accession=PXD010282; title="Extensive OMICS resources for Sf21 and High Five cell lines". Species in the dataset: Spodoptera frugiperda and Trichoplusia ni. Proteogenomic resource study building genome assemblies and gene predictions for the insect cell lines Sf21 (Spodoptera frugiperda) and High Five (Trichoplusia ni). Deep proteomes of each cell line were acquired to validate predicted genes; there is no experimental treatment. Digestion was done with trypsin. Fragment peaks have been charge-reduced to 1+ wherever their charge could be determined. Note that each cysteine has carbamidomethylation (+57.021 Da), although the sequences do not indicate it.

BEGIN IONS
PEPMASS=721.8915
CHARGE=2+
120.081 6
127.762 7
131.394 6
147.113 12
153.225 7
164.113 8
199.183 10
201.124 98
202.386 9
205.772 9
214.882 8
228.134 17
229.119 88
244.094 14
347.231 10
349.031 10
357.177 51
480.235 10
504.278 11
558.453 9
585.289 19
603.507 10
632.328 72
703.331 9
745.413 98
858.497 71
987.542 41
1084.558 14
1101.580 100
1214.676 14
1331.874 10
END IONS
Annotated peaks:
y1 +K 147.113
y5 632.328
y6 +I 745.413
y7 +I 858.497
y8 +E 987.542
y9 +N 1101.580
y10 +L 1214.676
b2 +DL 229.119
b5 +LNE 585.289
y9-NH3 1084.558
a2 201.124
LN internal 228.134
NE internal 244.094
LNE internal 357.177
Hits:
- DLLNEIIEEQVK [99%]
Mods: none
Monoisotopic mass: 1441.7664 Da
Precursor mass error: +1.4 ppm
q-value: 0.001
Measured neutral mass: 1441.768 Da